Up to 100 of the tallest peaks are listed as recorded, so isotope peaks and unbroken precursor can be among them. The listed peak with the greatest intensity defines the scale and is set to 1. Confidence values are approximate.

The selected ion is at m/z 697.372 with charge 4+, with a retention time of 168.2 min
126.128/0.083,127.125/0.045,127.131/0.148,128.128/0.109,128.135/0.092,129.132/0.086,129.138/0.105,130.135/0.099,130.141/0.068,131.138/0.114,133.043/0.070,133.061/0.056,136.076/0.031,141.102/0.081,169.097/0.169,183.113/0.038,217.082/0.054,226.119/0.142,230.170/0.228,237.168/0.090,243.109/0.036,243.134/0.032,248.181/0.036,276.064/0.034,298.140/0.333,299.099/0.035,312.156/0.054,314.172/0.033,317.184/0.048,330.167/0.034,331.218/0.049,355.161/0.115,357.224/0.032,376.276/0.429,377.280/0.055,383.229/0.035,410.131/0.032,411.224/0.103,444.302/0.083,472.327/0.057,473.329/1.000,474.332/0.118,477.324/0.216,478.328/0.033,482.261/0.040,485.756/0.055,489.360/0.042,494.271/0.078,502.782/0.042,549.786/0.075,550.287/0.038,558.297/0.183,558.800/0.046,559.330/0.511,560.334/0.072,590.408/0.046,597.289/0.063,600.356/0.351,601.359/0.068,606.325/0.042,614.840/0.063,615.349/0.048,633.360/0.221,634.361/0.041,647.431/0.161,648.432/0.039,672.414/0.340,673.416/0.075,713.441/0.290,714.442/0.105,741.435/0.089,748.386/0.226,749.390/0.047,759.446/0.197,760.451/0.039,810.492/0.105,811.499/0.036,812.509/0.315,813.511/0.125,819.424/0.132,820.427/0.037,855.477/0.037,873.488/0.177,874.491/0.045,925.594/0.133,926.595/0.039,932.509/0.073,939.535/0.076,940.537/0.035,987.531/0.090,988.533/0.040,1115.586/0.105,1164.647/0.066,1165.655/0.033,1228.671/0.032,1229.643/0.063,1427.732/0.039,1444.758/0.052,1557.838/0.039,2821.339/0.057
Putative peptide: [+229.1629]-TLDLSNNQLSEIPAELADC[+57.0215]PK[+229.1629] (99%)
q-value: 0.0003 | Source protein: Leucine-rich repeat-containing protein 47 (LRRC47, Q8N1G4) | Organism: Homo sapiens | Observed mass: 2785.459 Da | Order not shown by the fragments: S10-E11, P13-E15
Assigned peaks: 473.329 y2 | 559.330 b3 | 376.276 y1 | 672.414 b4 | 298.140 internal PAE | 230.170 intact tag | 748.386 y4 | 633.360 y3 | 759.446 b5 | 873.488 b6 | 169.097 internal PA | 127.131 reporter ion | 819.424 y5 | 474.332 y2 isotope | 131.138 reporter ion | 128.128 reporter ion | 129.138 reporter ion | 1115.586 b8 | 411.224 internal EIPA | 130.135 reporter ion | 128.135 reporter ion | 987.531 b7 | 237.168 y2++ | 741.435 b5-H2O | 129.132 reporter ion | 444.302 b2 | 126.128 reporter ion | 141.102 internal PA-CO | 673.416 b4 isotope | 932.509 y6 | 560.334 b3 isotope | 133.043 immonium C(cam) | 130.141 reporter ion | 1229.643 y9 | 597.289 internal PAELAD | 377.280 y1 isotope | 312.156 internal LSE-H2O | 217.082 internal SE | 1444.758 b11 | 331.218 b1 | 317.184 y3++ | 615.349 y3-H2O | 749.390 y4 isotope | 127.125 reporter ion | 874.491 b6 isotope | 634.361 y3 isotope | 988.533 b7 isotope | 482.261 internal PAELA | 760.451 b5 isotope | 1427.732 b11-NH3 | 1557.838 b12 | 820.427 y5 isotope | 855.477 b6-H2O | 243.109 internal NQ | 276.064 internal DC[+57.0215] | 330.167 internal LSE | 314.172 internal AEL | 1228.671 b9 | 243.134 internal EI

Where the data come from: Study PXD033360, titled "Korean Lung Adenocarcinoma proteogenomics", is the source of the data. Species of origin: Homo sapiens. Sample conditions: material: lung tissue; clinical group: never-smoker lung adenocarcinoma without EGFR or ALK alteration; extract: tryptic peptides, high-pH reversed-phase fraction, global proteome; fraction: 8. The protease used was trypsin. Spectra were recorded on Q Exactive using HCD fragmentation.